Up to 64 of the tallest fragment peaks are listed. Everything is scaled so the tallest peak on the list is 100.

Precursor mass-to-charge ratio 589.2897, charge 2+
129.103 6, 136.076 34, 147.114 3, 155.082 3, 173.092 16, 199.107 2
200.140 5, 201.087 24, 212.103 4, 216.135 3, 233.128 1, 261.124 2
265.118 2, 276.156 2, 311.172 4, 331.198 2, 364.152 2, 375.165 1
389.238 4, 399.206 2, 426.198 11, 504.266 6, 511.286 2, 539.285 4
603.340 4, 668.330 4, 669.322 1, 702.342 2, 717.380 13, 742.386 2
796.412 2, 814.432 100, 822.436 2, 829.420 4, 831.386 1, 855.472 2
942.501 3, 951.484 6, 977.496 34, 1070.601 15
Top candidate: AEYPNVDIEK
Match probability: 0.99
PTMs: none; Elemental formula: C52H80N12O19; Precursor error: -1.2 ppm; Intensity explained: 83%; Measured neutral mass: 1176.565 Da
Peak assignments: 129.103 [y1-H2O], 136.076 [Imm-Y], 147.114 [y1], 173.092 [a2], 201.087 [b2], 212.103 [internal PN], 233.128 [internal YP-CO], 261.124 [internal YP], 276.156 [y2], 311.172 [internal PNV], 364.152 [b3], 375.165 [internal YPN], 389.238 [y3], 399.206 [y7-NH3²⁺], 426.198 [internal PNVD], 504.266 [y4], 539.285 [internal PNVDI], 603.340 [y5], 668.330 [internal PNVDIE], 717.380 [y6], 796.412 [y7-H2O], 814.432 [y7], 977.496 [y8]

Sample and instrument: Species listed for the study: Spodoptera frugiperda and Trichoplusia ni. Conditions of this sample: strain: High Five; material: cells; extract: tryptic peptides, high pH reversed-phase prefractionated; method: MaxQuant Andromeda peak list, HCD FTMS. Digest: trypsin. Fragments with a clear isotope pattern were recalculated as singly charged ions.